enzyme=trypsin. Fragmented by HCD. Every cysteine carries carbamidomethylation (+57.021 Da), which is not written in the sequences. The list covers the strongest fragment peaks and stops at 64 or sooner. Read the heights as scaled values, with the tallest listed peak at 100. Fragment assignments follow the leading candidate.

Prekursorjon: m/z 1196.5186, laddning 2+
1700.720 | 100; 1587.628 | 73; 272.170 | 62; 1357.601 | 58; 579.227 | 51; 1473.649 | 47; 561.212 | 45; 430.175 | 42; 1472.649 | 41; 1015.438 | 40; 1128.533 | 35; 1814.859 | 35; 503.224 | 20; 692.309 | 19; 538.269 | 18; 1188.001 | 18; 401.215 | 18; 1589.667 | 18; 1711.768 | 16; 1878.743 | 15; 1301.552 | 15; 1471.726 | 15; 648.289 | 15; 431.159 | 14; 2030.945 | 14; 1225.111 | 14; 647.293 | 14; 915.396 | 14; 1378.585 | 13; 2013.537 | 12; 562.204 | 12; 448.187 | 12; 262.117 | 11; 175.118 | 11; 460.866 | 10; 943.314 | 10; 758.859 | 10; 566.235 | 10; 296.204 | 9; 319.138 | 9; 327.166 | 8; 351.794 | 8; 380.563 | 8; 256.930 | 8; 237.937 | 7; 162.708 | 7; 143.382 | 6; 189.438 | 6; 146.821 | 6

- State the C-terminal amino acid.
  It is arginine (R).

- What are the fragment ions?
  175.118 [y1+] | 272.170 [y2+] | 401.215 [y3+] | 538.269 [y4+] | 1015.438 [y8+] | 1128.533 [y9+] | 1357.601 [y12+] | 1472.649 [y13+] | 1587.628 [y14+] | 1700.720 [y15+] | 448.187 [b4+] | 579.227 [b5+] | 692.309 [b6+] | 430.175 [b4-H2O+] | 431.159 [b4-NH3+] | 561.212 [b5-H2O+] | 562.204 [b5-NH3+] | 1188.001 [prec-NH3++] | 262.117 [internal-FN] | 319.138 [internal-GFN] | 1473.649 [y13+ isotope]

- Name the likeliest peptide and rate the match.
  EGFNMILDDGGDLTNMMHEPR
Chance of being right: 99%
Other candidates: nothing close

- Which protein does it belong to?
  Adenosylhomocysteinase (ahcY, Q6MNC0, Bdellovibrio bacteriovorus), residues 150 to 170.

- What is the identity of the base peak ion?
  m/z 1700.720 is identified as y15+, representing the last 15 residues (LDDGGDLTNMMHEPR), charge 1+.

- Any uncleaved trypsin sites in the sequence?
  No missed sites.